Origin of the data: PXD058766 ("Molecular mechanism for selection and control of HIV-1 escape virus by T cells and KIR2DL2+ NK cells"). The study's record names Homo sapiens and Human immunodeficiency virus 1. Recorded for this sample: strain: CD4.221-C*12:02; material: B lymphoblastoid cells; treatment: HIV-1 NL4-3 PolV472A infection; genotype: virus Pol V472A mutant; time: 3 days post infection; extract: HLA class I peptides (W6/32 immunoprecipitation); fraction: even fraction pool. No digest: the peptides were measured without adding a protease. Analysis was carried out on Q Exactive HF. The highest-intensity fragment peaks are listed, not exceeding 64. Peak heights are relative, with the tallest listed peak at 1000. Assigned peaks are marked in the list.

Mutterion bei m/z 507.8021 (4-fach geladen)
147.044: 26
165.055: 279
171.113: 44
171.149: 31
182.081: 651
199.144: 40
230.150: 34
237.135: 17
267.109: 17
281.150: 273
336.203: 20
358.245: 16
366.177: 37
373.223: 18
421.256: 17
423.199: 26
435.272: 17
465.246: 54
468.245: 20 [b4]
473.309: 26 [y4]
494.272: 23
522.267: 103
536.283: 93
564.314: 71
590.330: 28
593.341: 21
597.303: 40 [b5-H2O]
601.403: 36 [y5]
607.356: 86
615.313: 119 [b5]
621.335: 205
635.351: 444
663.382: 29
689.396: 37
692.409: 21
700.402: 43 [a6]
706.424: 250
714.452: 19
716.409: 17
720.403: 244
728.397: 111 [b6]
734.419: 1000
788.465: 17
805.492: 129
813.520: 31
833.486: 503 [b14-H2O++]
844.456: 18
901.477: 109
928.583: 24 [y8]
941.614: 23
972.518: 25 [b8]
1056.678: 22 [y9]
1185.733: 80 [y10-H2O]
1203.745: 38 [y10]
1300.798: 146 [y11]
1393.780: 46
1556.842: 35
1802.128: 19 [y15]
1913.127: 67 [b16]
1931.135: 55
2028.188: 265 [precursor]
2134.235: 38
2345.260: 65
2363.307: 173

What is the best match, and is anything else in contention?
[-17.0265]-QDIKFLPFKVVEKKTKP - almost certain
Looks chimeric with: IGVEHVVVY, 2+, precursor 507.78. Ions: 171.113 = b2, 182.081 = y1, 281.150 = y2, 536.283 = b5, 635.351 = b6, 734.419 = b7, 844.456 = y7, 901.477 = y8